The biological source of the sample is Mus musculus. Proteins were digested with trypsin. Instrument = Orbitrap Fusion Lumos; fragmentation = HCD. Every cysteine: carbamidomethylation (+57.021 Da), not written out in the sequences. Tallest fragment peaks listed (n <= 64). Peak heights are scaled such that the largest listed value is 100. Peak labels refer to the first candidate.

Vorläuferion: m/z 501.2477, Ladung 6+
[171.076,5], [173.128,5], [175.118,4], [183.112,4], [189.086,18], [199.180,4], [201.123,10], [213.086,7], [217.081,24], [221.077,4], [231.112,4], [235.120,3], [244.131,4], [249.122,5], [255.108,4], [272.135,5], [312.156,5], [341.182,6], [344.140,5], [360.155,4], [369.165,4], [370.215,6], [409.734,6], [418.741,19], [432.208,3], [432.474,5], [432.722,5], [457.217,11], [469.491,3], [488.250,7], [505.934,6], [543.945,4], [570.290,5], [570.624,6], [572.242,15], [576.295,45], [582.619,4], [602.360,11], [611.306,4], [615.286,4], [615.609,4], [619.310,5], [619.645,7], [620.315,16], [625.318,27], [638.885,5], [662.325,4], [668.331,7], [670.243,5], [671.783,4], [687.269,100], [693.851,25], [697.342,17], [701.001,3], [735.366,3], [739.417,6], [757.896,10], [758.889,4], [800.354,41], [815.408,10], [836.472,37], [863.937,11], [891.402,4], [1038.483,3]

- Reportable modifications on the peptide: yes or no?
  None.

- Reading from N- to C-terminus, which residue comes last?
  Lysine (K)

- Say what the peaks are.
  - 173.128: int. LS-CO
- 183.112: int. LS-H2O
- 189.086: int. SE-CO
- 201.123: int. LS
- 213.086: int. PD
- 217.081: int. SE
- 235.120: int. PH
- 244.131: int. DK
- 255.108: b2-NH3
- 272.135: b2
- 341.182: int. PDK
- 344.140: b6++
- 360.155: int. FPD
- 370.215: y6++
- 409.734: y7-H2O++
- 418.741: y7++
- 457.217: b4
- 488.250: int. FPDK
- 543.945: y14+++
- 572.242: b5
- 576.295: y15+++
- 602.360: y5
- 611.306: y11-H2O++
- 620.315: y11++
- 625.318: y16+++
- 668.331: y17+++
- 670.243: b6-NH3
- 687.269: b6
- 693.851: y12++
- 697.342: y18+++
- 739.417: y6
- 757.896: y13++
- 800.354: b7
- 815.408: y14++
- 836.472: y7
- 863.937: y15++

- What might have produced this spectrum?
  * DRANDDLLSEFPDKFGSCVPHTTRPK (prob. 99%)

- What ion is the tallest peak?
  The peak at m/z 687.269 is assigned to b6, which represents the first 6 residues (DRANDD), charge 1+.

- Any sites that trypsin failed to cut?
  2, C-terminal to R2 and K14.